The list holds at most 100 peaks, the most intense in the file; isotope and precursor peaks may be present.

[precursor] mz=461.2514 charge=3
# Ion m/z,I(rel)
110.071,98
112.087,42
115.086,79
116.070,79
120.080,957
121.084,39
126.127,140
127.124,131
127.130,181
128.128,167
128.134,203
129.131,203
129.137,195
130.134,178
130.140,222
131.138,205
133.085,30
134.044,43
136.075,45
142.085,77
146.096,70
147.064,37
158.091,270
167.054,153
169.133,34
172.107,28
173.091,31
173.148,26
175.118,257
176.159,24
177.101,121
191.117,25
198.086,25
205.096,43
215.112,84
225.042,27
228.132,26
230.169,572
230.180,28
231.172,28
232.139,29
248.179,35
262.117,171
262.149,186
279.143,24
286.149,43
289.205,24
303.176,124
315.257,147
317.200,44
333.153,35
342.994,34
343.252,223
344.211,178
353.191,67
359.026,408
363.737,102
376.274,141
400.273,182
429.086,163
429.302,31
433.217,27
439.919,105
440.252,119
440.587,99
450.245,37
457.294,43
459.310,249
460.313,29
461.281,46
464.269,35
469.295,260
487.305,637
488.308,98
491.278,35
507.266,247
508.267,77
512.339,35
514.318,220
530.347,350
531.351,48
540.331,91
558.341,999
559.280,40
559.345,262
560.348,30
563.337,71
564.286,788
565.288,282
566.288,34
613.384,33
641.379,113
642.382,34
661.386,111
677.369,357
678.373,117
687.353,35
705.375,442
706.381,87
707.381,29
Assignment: (tmt)-LGSAM(ox)IGGFAGR
Estimated confidence: 99%
Molecular formula: C57[13C]4H101N16[15N]O17S
Calculated mass: 1380.7387 Da
Measured neutral mass: 1380.732 Da
Fragment matches:
b4	558.341
imm F	120.080
y6	564.286
b3	487.305
cleaved tag	230.169
b5	705.375
y7	677.369
a4	530.347
y6 13C	565.288
y1-NH3	158.091
b4 13C	559.345
b3-H2O	469.295
y1	175.118
a3	459.310
y5	507.266
b1	343.252
reporter ion	130.140
reporter ion	131.138
reporter ion	129.131
reporter ion	128.134
reporter ion	129.137
b2	400.273
reporter ion	127.130
reporter ion	130.134
int(GGF)	262.117
reporter ion	128.128
a1	315.257
reporter ion	126.127
reporter ion	127.124
y3	303.176
int(GF-CO)	177.101
prec-CH4SO 3+ 13C	440.252
y7 13C	678.373
b5-CH4SO	641.379
prec-CH4SO 3+	439.919
prec-CH4SO 3+ 13C2	440.587
b3 13C	488.308
b4-H2O	540.331
b5 13C	706.381
y2-NH3	215.112
y5 13C	508.267
a4 13C	531.351
y3-NH3	286.149
int(GF)	205.096
imm R-NH3	112.087
imm F 13C	121.084
y4	450.245
int(GGFA)	333.153
b5-CH4SO 13C	642.382
y6 13C2	566.288
b4 13C2	560.348
y2	232.139
b5 13C2	707.381
a3 13C	460.313
cleaved tag 13C	231.172
y4-NH3	433.217
int(IGG)	228.132

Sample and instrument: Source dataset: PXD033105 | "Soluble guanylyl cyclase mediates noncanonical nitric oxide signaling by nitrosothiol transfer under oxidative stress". The study's record names Mus musculus and Rattus norvegicus. Proteolytic enzyme: trypsin. Acquired on Q Exactive HF.